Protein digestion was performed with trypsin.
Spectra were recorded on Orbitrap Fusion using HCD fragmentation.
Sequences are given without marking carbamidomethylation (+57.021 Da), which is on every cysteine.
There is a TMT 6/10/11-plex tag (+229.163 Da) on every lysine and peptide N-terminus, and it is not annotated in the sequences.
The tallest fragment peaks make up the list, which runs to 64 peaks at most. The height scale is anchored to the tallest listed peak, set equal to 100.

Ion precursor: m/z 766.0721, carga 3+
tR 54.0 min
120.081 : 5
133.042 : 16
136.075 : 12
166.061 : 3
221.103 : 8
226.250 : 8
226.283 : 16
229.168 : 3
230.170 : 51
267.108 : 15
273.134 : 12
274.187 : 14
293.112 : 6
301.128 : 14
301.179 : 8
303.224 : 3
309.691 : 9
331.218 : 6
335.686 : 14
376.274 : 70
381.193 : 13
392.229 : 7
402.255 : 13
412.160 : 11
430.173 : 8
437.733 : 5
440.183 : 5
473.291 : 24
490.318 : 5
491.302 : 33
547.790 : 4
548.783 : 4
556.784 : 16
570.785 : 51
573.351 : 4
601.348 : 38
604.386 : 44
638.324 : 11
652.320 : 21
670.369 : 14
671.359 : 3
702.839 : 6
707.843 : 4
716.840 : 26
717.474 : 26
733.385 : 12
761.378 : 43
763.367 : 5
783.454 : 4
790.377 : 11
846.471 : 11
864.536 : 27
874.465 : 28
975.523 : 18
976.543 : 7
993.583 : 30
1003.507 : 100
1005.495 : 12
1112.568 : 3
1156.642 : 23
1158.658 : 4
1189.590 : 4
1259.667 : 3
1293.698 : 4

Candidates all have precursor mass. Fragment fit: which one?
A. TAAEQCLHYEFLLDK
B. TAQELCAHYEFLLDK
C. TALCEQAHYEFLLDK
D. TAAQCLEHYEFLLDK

The peptide is TAAQCLEHYEFLLDK (D).

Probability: 99%
Peak labels: 120.08 = F immonium, 133.04 = C(cam) immonium, 136.08 = Y immonium, 230.17 = whole tag, 267.11 = int(EH), 273.13 = int(HY-CO), 293.11 = int(YE), 301.13 = int(HY), 303.22 = a1, 331.22 = b1, 376.27 = y1, 402.26 = b2, 412.16 = int(EHY-H2O), 430.17 = int(EHY), 440.18 = int(YEF), 473.29 = b3, 491.30 = y2, 570.79 = b8^2, 573.35 = a4, 601.35 = b4, 604.39 = y3, 652.32 = b9^2, 707.84 = b10-H2O^2, 716.84 = b10^2, 717.47 = y4, 733.39 = a5, 761.38 = b5, 790.38 = b11^2, 846.47 = a6, 864.54 = y5, 874.47 = b6, 976.54 = y6-NH3, 993.58 = y6, 1003.51 = b7, 1156.64 = y7, 1293.70 = y8